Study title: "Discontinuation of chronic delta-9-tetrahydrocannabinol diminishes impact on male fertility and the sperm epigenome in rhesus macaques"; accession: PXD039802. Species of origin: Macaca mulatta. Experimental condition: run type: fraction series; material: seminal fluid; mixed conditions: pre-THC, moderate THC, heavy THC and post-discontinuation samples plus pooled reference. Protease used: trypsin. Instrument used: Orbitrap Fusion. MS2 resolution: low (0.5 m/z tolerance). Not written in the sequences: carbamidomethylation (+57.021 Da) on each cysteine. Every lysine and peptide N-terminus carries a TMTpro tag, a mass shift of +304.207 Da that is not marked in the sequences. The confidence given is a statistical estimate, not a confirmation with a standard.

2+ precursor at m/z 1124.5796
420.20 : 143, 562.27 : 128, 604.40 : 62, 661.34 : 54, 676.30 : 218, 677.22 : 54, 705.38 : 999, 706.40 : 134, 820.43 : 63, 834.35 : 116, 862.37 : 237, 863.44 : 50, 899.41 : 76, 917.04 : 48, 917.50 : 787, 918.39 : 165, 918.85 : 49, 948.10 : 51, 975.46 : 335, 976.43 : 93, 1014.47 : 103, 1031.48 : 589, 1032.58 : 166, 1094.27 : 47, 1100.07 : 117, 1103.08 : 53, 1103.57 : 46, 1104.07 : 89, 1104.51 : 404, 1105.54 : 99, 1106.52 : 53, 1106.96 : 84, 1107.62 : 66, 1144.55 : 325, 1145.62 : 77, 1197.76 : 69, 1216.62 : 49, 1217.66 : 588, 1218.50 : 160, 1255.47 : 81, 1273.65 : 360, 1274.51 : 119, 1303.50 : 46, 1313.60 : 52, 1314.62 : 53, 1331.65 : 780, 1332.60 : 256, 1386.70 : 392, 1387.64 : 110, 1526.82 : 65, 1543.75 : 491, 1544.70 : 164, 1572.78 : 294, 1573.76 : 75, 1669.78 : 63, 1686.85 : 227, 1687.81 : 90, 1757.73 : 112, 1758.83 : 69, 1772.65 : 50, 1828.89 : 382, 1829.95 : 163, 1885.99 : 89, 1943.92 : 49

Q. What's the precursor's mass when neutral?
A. The calculation (m/z − 1.00728) × 2 returns 2247.145 Da.

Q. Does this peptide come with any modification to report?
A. No, nothing to report.

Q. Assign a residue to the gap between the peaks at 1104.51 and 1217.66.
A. The spacing comes out at 113.15. That corresponds to leucine or isoleucine (L/I), residue mass 113.08.

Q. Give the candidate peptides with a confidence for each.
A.
1) DAANWLEINPDTGAISTR [99%]

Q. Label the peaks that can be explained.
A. 420.20 is b1, 562.27 is b3, 604.40 is y6, 676.30 is b4, 677.22 is b4 isotope, 705.38 is y7, 706.40 is y7 isotope, 820.43 is y8, 834.35 is a5, 862.37 is b5, 863.44 is b5 isotope, 899.41 is y9-H2O, 917.50 is y9, 918.39 is y9 isotope, 975.46 is b6, 976.43 is b6 isotope, 1014.47 is y10-NH3, 1031.48 is y10, 1032.58 is y10 isotope, 1104.51 is b7, 1105.54 is b7 isotope, 1144.55 is y11, 1145.62 is y11 isotope, 1217.66 is b8, 1218.50 is b8 isotope, 1273.65 is y12, 1274.51 is y12 isotope, 1313.60 is b9-H2O, 1314.62 is b9-NH3, 1331.65 is b9, 1332.60 is b9 isotope, 1386.70 is y13, 1387.64 is y13 isotope, 1526.82 is b11-NH3, 1543.75 is b11, 1544.70 is b11 isotope, 1572.78 is y14, 1573.76 is y14 isotope, 1669.78 is y15-NH3, 1686.85 is y15, 1687.81 is y15 isotope, 1757.73 is y16, 1758.83 is y16 isotope, 1828.89 is y17, 1829.95 is y17 isotope, 1885.99 is b15

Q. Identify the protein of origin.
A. Cadherin-1 (CDH1, F7H4U0), residues 528 to 545 (shared; other genes: 1).

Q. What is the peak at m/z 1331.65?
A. The signal at m/z 1331.65 is annotated b9: the first 9 residues (DAANWLEIN), charge 1+.

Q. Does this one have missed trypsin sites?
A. Missed cleavages: none.

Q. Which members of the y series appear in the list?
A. y6, y7, y8, y9, y10, y11, y12, y13, y14, y15, y16 and y17.